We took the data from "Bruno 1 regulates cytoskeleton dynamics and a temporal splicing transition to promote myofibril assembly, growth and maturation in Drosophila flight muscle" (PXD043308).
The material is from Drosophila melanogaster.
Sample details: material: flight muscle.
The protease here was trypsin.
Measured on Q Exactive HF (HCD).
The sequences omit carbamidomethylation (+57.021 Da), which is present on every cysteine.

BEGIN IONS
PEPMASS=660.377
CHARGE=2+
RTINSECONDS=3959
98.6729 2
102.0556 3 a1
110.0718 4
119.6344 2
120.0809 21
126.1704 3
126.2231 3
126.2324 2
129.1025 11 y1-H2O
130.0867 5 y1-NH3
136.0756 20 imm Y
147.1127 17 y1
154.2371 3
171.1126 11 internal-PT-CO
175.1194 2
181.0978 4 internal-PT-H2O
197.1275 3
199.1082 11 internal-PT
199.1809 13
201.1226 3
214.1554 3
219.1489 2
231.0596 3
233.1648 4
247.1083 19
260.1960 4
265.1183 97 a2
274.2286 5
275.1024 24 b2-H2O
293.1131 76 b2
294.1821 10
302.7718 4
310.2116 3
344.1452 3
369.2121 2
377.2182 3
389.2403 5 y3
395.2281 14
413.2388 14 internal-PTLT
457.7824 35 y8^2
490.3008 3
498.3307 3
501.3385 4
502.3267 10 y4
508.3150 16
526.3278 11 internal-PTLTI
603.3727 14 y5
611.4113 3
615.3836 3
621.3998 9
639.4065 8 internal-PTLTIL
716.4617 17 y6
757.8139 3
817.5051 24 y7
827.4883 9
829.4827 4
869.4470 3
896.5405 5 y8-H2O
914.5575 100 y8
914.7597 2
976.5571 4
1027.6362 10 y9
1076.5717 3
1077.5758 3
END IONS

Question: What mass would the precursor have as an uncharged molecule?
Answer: 1318.739 Da, i.e. (m/z − 1.00728) × 2.

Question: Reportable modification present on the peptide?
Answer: No reportable modification.

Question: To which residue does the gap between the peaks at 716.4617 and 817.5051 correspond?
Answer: Spacing 101.0434 -> threonine (T), residue mass 101.0477.

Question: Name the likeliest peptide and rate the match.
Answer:
1. EYIPTLTILEK - 0.98

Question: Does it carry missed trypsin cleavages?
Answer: No.

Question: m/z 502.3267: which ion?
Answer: m/z 502.3267: y4, the last 4 residues (ILEK), charge 1+.

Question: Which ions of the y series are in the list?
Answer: y1, y3, y4, y5, y6, y7, y8 and y9.